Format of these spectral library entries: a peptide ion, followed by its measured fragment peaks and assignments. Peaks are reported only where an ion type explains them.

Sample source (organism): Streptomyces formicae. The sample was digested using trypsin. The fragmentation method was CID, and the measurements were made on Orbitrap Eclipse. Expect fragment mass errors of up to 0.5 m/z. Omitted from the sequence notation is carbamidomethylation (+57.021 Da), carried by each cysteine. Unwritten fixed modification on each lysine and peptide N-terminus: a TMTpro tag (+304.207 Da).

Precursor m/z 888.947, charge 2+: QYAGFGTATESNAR
429.2 = 12 y4-H2O
433.3 = 50 b1
447.2 = 32 y4
596.3 = 28 b2
667.4 = 48 b3
724.4 = 29 b4
748.2 = 14 y7
843.5 = 11 a5
853.6 = 12 b5-H2O
880.3 = 47 precursor-H2O 2+
906.6 = 50 y9
1053.5 = 17 y10
1100.5 = 16 b8
1110.5 = 71 y11
1111.4 = 14 y11 isotope
1181.6 = 67 y12
1182.5 = 12 y12 isotope
1330.7 = 43 b10
1344.6 = 100 y13
1345.6 = 22 y13 isotope
1602.8 = 14 b13
Confidence in the match: confident

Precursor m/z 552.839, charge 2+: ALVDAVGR
376.3 = 7 b1
402.2 = 100 y4
471.3 = 4 b2-H2O
489.4 = 7 b2
500.3 = 3 y5-NH3
517.3 = 17 y5
543.8 = 15 precursor-H2O 2+
588.5 = 15 b3
616.3 = 3 y6
703.5 = 93 b4
729.4 = 7 y7
774.5 = 8 b5
873.6 = 7 b6
930.5 = 6 b7
Confidence in the match: confident

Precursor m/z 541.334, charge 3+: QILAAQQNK
347.2 = 20 y3 2+
365.8 = 67 b4 2+
401.3 = 100 b5 2+
411.3 = 20 y4 2+
446.8 = 36 y5 2+
451.3 = 52 y1
465.2 = 30 b6 2+
482.3 = 12 y6 2+
529.4 = 76 b7 2+
535.6 = 14 precursor-H2O 3+
548.4 = 11 y2-NH3
565.4 = 83 y2
566.5 = 14 y2 isotope
586.3 = 35 b8 2+
659.5 = 26 b3
676.4 = 17 y3-NH3
693.4 = 35 y3
730.5 = 54 b4
731.5 = 14 b4 isotope
801.5 = 37 b5
802.5 = 12 b5 isotope
929.6 = 23 b6
Confidence in the match: confident